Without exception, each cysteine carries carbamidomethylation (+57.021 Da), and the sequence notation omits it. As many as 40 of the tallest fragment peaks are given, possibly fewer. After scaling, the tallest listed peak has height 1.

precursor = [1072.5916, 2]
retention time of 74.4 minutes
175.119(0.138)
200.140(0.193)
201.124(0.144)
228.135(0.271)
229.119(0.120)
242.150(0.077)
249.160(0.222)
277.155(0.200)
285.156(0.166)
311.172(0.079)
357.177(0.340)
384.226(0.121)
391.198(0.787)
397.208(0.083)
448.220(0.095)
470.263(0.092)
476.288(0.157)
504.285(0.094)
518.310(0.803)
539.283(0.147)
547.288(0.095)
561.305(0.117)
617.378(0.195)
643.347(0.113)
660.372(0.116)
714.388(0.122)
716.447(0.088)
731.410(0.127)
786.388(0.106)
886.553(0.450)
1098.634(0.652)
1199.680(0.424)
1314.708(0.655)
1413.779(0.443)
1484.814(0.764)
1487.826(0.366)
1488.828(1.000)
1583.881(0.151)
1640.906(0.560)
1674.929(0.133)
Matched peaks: y1 175.119, internal IN-28 200.140, internal IN 228.135, a2 249.160, b2 277.155, internal NIG 285.156, internal NIGV 384.226, b3 391.198, a4 476.288, b4 504.285, y4 518.310, b5 561.305, y5 617.378, b6-17 643.347, b6 660.372, b7-17 714.388, y6 716.447, b7 731.410, y8 886.553, y10 1098.634, y11 1199.680, y12 1314.708, y13 1413.779, y14 1484.814, y15 1583.881, y16 1640.906
Match: YINIGVAVDTPN(deam)GLVVPVFR
Confidence in the match: 98%
Formula: C100H158N24O28 | Calculated monoisotopic mass: 2143.1677 Da | Precursor mass error: +0.4 ppm | Matched intensity: 74% | Cleavages seen: 14 of 19 | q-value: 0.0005

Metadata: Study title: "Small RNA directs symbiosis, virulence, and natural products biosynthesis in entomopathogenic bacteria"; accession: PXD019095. The sample was sourced from Photorhabdus laumondii. Enzymatic digestion was performed using trypsin. For these measurements the instrument was Q Exactive.